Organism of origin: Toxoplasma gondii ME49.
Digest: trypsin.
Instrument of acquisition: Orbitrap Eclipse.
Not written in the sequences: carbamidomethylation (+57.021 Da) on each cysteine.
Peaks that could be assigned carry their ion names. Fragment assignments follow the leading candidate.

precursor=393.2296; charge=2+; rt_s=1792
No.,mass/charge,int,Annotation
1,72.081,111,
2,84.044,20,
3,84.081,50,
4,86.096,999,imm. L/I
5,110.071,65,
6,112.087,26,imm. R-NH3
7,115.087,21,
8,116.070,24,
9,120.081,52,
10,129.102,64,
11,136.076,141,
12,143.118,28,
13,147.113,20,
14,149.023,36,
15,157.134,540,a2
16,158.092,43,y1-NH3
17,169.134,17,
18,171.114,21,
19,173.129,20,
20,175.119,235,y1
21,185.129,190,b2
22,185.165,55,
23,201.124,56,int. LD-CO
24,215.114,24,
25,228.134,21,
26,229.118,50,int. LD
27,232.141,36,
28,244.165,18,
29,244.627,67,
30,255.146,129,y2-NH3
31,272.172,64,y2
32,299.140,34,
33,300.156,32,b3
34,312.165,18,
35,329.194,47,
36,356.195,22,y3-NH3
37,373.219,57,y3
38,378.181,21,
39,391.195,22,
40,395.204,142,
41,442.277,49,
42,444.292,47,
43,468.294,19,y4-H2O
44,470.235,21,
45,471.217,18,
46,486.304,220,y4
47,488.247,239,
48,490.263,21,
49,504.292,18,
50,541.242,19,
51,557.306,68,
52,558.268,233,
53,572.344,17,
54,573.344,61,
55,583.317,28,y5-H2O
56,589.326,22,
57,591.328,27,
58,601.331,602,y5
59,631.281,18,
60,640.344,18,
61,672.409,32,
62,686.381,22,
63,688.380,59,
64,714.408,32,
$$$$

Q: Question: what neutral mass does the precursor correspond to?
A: 784.445 Da; that is (m/z − 1.00728) times 2.

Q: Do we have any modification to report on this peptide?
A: No, none.

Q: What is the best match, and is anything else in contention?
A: ALDITPR
Confidence: confident
Other candidates: -

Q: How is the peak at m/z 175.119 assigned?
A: That peak, m/z 175.119, is y1: the last residue (R), charge 1+.

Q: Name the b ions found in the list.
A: b2 and b3.